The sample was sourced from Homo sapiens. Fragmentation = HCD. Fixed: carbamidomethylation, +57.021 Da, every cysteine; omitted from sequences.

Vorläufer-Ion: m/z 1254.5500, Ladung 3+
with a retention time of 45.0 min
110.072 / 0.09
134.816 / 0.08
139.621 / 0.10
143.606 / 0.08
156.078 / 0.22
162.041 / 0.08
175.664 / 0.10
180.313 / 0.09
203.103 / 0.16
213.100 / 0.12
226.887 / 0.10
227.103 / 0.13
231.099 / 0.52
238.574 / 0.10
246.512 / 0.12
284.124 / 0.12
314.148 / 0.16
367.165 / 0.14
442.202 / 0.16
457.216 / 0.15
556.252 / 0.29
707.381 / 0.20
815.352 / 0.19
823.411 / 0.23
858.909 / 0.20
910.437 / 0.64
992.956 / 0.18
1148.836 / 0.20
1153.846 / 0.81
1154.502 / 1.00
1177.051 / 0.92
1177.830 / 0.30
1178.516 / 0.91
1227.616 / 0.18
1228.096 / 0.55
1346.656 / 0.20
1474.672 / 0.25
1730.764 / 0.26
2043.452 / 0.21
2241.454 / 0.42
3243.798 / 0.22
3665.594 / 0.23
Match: TEAPEGTESEMETPSAINGNPSWHLADSPAVNGATGH
Certainty: 0.90
Elemental formula: C157H237N45O61S
Calculated monoisotopic mass: 3760.6547 Da
Explained intensity: 42%
Cleavages seen: 12 of 36
Species: Homo sapiens
Precursor neutral mass: 3760.628 Da
Stretches of unproven order: T1-E2, P4-E8, S9-N20, P21-W23, H24-D27, P29-V31, G33-A34
Fragment assignments:
ion	m/z
y24-NH3²⁺	1177.051
y10	910.437
b2	231.099
y6	556.252
y34²⁺	1730.764
y9	823.411
y1	156.078
y17²⁺	858.909
y14	1346.656
b8	815.352
y20-NH3²⁺	992.956
a2	203.103
y3	314.148
y5	442.202
int PE	227.103
b3-H2O	284.124
y2	213.100
immonium H	110.072